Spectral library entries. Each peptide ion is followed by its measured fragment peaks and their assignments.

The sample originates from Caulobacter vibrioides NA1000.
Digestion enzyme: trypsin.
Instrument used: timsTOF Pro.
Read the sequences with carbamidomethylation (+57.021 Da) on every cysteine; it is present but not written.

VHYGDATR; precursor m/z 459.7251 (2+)
220.105 4 b4-H2O^2+
232.889 2
237.125 7
237.134 8 b2
242.113 4
253.130 4
264.123 3
268.140 6
273.136 6
276.164 4 y2
301.654 4
302.182 3
327.122 3
327.185 2
329.118 2
330.182 2 y3-NH3
336.118 4 int YGD
347.197 20
347.207 27 y3
386.201 3
400.187 8
400.200 9 b3
403.006 3
426.721 5
433.196 3
435.268 3
441.232 3
442.207 3
453.223 3
456.228 4
462.228 6 y4
463.239 2
465.211 2
467.200 3
470.104 2
473.188 6
502.234 2 y5-NH3
510.304 3
519.250 43 y5
527.272 3
558.268 3
558.335 4
583.222 2
604.238 2
618.260 2
620.282 3
622.271 3
640.305 5
645.251 2
647.280 3
649.275 2
664.366 6
666.324 4
673.344 3
682.317 100 y6
684.305 3
686.328 3
701.336 3
703.320 2
716.334 2
777.345 3
791.412 3
819.372 44 y7
819.382 4
Estimated confidence: 99%

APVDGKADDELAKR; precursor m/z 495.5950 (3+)
283.131 3
283.139 3
299.686 4 y5-H2O^2+
301.140 3
301.149 2 int DGK
303.212 1 y2
312.151 2
342.169 4
354.176 1
372.190 6 int DGKA
374.250 13 y3
384.239 1
400.689 1
406.879 2
428.195 1
433.560 2
439.565 2 y12^3+
456.722 1
464.207 1
465.908 5
471.257 4
487.335 12 y4
497.276 3
514.771 1 y9-NH3^2+
539.214 2
552.275 1
553.806 1
556.788 2
568.309 3 b6
586.271 4
596.280 1
598.368 1 y5-H2O
600.305 5 y11-H2O^2+
602.245 4
615.253 2
616.376 13 y5
616.397 2
629.304 1
663.838 2
701.305 2
707.328 1
707.868 9
707.881 2
714.375 1 y6-NH3
731.404 12 y6
846.428 16 y7
899.448 4
917.440 3
917.469 29 y8
927.405 2
927.457 1
973.412 6
1045.566 7 y9
1084.570 7 y10-H2O
1102.584 33 y10
1200.587 8 y11-NH3
1217.609 81 y11
1217.620 3
1298.669 5 y12-H2O
1316.681 54 y12
1395.712 7 y13-H2O
1413.733 100 y13
1466.744 3
1484.772 11 parent
Estimated confidence: 99%

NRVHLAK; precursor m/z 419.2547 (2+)
247.108 7
254.124 6 b2-NH3
254.143 25 b4^2+
271.156 6 b2
285.130 6
296.689 18
302.172 22 b5-NH3^2+
310.189 7
326.781 3
329.179 6
331.230 9 y3
332.228 2
342.222 2 a3
371.219 10
377.808 7
399.030 7
468.297 6 y4
475.796 2
479.282 16 a4
479.308 9
505.252 7
506.209 9
507.276 100 b4
507.307 6
508.264 8
510.247 6
532.247 6
540.546 4
576.268 3
576.352 10
586.347 5
588.285 7
592.367 44 a5
603.339 6 b5-NH3
620.365 7 b5
620.459 4
638.391 6
646.370 7
654.389 6
659.283 7
663.407 22 a6
691.396 13 b6
693.394 8
709.426 8
740.371 9
750.323 4
837.505 69 parent
Estimated confidence: 95%

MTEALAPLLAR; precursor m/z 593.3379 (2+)
201.087 5 int EA
270.162 4
297.121 6
302.133 8 int TEA
318.123 7
334.143 9 a3
337.743 7
344.126 21 b3-H2O
344.135 6
359.235 11 y3
362.136 4 b3
367.207 5
385.213 5
386.212 4
415.216 29 int TEAL
433.176 41 b4
436.174 5
441.235 6
460.262 4
472.246 5
486.198 4
486.253 9
495.305 7
499.752 5
500.240 7
505.168 5
513.269 4
518.254 11
518.815 6 y10-H2O^2+
519.205 11
524.272 5
527.817 6 y10^2+
528.246 11 b5-H2O
529.229 7
535.327 4
536.309 4
539.228 6
546.263 5 b5
552.346 5 y5-NH3
569.375 100 y5
571.549 5
575.326 5
584.298 6
584.823 6 parent-NH3^2+
618.345 4
621.270 5
622.403 4
623.387 4 y6-NH3
640.416 80 y6
641.325 6
641.402 5
652.312 4
652.332 6
675.366 12
742.429 4
753.493 58 y7
753.518 6
824.533 29 y8
824.559 4
835.453 7
931.528 4
953.589 22 y9
955.576 7
1054.620 11 y10
Estimated confidence: 99%